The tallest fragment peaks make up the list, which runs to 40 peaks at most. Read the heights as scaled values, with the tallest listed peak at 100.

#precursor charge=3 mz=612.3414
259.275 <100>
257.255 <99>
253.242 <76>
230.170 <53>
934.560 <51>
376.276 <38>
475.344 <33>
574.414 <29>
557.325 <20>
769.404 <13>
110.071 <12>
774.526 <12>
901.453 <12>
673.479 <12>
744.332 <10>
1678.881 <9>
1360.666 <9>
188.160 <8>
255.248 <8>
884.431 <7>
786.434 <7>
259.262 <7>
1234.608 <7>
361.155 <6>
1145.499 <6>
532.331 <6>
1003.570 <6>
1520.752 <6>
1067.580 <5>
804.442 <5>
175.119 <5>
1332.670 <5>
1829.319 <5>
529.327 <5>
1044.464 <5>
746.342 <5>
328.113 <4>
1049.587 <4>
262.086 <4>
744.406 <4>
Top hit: [+229.1629]-STRPDN[+0.9840]C[+57.0215]TVVVK[+229.1629]
Estimated confidence: near certain, 99%
Mods: a TMT 6/10/11-plex tag on the N-terminus, deamidation on N6, carbamidomethylation on C7 and a TMT 6/10/11-plex tag on K12
Elemental formula: C72[13C]8H137N19[15N]2O25S
Share of listed intensity explained: 45%
Source protein: RRM domain-containing protein (MGAL_10B088761, A0A8B6H7K9)
Location: 498-509
Taxon: Mytilus galloprovincialis
Stretches of unproven order: S1-D5
Fragment assignments: 230.17 [cleaved tag], 328.11 [int. PDN[+0.9840]], 361.16 [int. C[+57.0215]TV], 376.28 [y1], 475.34 [y2], 557.33 [b3-NH3], 574.41 [y3], 673.48 [y4], 769.40 [b5-NH3], 774.53 [y5], 786.43 [b5], 884.43 [b6-NH3], 901.45 [b6], 934.56 [y6], 1044.46 [b7-NH3], 1049.59 [y7], 1145.50 [b8-NH3], 1332.67 [a10], 1360.67 [b10]

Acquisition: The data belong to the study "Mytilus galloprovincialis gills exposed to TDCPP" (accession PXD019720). The sample comes from Mytilus galloprovincialis. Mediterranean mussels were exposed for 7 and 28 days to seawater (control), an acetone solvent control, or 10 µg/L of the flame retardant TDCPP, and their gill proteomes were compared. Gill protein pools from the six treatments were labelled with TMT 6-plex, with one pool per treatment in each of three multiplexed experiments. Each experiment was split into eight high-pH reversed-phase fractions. The sample: run type: fraction series; material: gills; mixed conditions: control, solvent control (acetone) and TDCPP 10 µg/L at 7 and 28 days; extract: high pH reversed-phase peptide fraction; fraction: fraction 4. The proteins were cleaved with trypsin. Analysis was carried out on LTQ Orbitrap Elite.